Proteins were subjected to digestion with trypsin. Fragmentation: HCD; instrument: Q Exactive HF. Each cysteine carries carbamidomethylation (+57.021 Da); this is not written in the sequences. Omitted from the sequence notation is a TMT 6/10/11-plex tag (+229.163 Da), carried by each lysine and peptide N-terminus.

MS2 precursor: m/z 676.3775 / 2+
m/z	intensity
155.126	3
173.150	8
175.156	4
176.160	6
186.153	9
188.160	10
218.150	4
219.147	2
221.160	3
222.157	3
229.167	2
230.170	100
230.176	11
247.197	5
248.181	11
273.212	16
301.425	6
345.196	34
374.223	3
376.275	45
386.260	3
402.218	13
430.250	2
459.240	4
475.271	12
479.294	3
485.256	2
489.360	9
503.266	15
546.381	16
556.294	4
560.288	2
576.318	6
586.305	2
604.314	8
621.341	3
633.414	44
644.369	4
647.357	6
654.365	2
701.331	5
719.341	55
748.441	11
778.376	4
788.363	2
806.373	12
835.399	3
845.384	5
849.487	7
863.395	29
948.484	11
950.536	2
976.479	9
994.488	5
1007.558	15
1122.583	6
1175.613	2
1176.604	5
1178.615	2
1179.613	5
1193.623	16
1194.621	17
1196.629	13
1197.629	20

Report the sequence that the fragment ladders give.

Precursor (2+) at m/z 676.3775: neutral mass 1350.740 Da.

In the y series, reading runs from the C-terminus and begins at water plus a proton (19.018):
y1 376.275: +357.257 = K(+229.16)
y2 489.360: +113.085 = L/I
y3 546.381: +57.021 = G
y4 633.414: +87.033 = S
y5 748.441: +115.027 = D
y6 849.487: +101.046 = T
y7 950.536: +101.049 = T
y8 1007.558: +57.022 = G
Subtracting the last y ion from MH+: 344.19 = D with the terminal +229.16

Starting from a proton (1.007), the b series reads from the N-terminus:
b1 345.196: +344.189 = D with the terminal +229.16
b2 402.218: +57.022 = G
b3 503.266: +101.048 = T
b4 604.314: +101.048 = T
b5 719.341: +115.027 = D
b6 806.373: +87.032 = S
b7 863.395: +57.022 = G
b8 976.479: +113.084 = L/I
Last b ion to whole peptide (MH+, less water): 357.26 = K(+229.16)

The spectrum matches DGTTDSGIK, whose calculated mass is 1350.740 Da. Note that the steps do not separate L from I.

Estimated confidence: 99%
Identified fragments: tag ion (230.170); b1 (345.196); a2 (374.223); y1 (376.275); b2 (402.218); a3 (475.271); b3-H2O (485.256); y2 (489.360); b3 (503.266); y3 (546.381); a4 (576.318); b4-H2O (586.305); b4 (604.314); y4 (633.414); b5-H2O (701.331); b5 (719.341); y5 (748.441); a6 (778.376); b6-H2O (788.363); b6 (806.373); a7 (835.399); b7-H2O (845.384); y6 (849.487); b7 (863.395); a8 (948.484); y7 (950.536); b8 (976.479); y8 (1007.558)